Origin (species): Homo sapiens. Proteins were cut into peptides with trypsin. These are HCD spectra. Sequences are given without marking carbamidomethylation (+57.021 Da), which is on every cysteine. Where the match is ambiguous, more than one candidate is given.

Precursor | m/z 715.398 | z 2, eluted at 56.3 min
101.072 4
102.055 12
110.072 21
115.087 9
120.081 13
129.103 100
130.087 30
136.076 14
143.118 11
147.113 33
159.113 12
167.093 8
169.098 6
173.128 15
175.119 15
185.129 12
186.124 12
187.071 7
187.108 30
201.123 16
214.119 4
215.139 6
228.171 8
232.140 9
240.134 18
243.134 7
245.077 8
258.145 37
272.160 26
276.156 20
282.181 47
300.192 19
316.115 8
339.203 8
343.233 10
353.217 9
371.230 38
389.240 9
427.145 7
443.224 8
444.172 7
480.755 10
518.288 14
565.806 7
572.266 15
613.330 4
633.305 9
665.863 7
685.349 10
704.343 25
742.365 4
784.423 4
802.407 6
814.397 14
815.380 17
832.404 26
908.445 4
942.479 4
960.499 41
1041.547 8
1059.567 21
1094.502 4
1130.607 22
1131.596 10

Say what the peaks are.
[(147.113, "y1+"), (276.156, "y2+"), (389.240, "y3+"), (518.288, "y4+"), (633.305, "y5+"), (704.343, "y6+"), (832.404, "y7+"), (960.499, "y8+"), (480.755, "y8++"), (1059.567, "y9+"), (1130.607, "y10+"), (565.806, "y10++"), (665.863, "y12++"), (187.108, "b2+"), (300.192, "b3+"), (371.230, "b4+"), (1041.547, "b10+"), (129.103, "y1-H2O+"), (130.087, "y1-NH3+"), (258.145, "y2-H2O+"), (814.397, "y7-H2O+"), (815.380, "y7-NH3+"), (942.479, "y8-H2O+"), (169.098, "b2-H2O+"), (282.181, "b3-H2O+"), (353.217, "b4-H2O+"), (159.113, "a2+"), (343.233, "a4+"), (173.128, "internal-SI-CO"), (185.129, "internal-IA"), (187.071, "internal-AD"), (201.123, "internal-SI"), (215.139, "internal-EI-CO"), (228.171, "internal-VK"), (243.134, "internal-EI"), (245.077, "internal-DE"), (272.160, "internal-SIA"), (316.115, "internal-ADE"), (443.224, "internal-KQAD"), (444.172, "internal-QADE"), (101.072, "imm. Q"), (102.055, "imm. E")]

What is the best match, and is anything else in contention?
VSIAVKQADEIEK, 99%

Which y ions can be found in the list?
y1, y2, y3, y4, y5, y6, y7, y8, y9, y10 and y12.